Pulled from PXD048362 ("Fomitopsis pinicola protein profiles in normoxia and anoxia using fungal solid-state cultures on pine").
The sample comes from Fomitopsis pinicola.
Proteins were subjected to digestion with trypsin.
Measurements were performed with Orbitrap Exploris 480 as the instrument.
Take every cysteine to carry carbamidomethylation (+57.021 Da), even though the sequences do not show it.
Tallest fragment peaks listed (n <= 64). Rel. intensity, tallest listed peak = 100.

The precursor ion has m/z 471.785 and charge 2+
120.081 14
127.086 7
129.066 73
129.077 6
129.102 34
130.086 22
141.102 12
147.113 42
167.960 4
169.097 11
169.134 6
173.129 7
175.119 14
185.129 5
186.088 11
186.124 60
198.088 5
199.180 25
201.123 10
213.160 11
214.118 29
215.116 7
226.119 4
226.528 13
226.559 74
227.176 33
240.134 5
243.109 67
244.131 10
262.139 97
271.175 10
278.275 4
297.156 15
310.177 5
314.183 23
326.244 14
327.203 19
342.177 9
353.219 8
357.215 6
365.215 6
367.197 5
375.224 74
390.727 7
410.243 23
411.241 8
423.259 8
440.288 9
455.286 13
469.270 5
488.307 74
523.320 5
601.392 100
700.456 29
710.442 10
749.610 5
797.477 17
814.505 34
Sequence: GANVLLLDK [firm]
Modified residues: none | Calculated monoisotopic mass: 941.5546 Da | Share of listed intensity explained: 75% | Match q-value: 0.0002 | Source protein: fumarate reductase (NADH) (FOMPIDRAFT_1025451, S8FCR1) | Position in protein: 24-32 | Neutral mass: 941.555 Da | Order not fixed by the main ion series: G1-A2
Annotation:
120.081 14 unknown
127.086 7 unknown
129.066 73 b(2)
129.077 6 unknown
129.102 34 y(1)-H2O
130.086 22 y(1)-NH3
141.102 12 unknown
147.113 42 y(1)
167.960 4 unknown
169.097 11 unknown
169.134 6 unknown
173.129 7 unknown
175.119 14 unknown
185.129 5 unknown
186.088 11 int. AN
186.124 60 int. NV-CO
198.088 5 unknown
199.180 25 int. LL-CO
201.123 10 unknown
213.160 11 int. VL
214.118 29 int. NV
215.116 7 a(3)
226.119 4 unknown
226.528 13 unknown
226.559 74 unknown
227.176 33 int. LL
240.134 5 unknown
243.109 67 b(3)
244.131 10 y(2)-H2O
262.139 97 y(2)
271.175 10 unknown
278.275 4 unknown
297.156 15 unknown
310.177 5 unknown
314.183 23 a(4)
326.244 14 int. VLL
327.203 19 int. NVL
342.177 9 b(4)
353.219 8 unknown
357.215 6 y(3)-H2O
365.215 6 unknown
367.197 5 unknown
375.224 74 y(3)
390.727 7 unknown
410.243 23 unknown
411.241 8 unknown
423.259 8 unknown
440.288 9 int. NVLL
455.286 13 int. LLLD
469.270 5 unknown
488.307 74 y(4)
523.320 5 unknown
601.392 100 y(5)
700.456 29 y(6)
710.442 10 unknown
749.610 5 unknown
797.477 17 y(7)-NH3
814.505 34 y(7)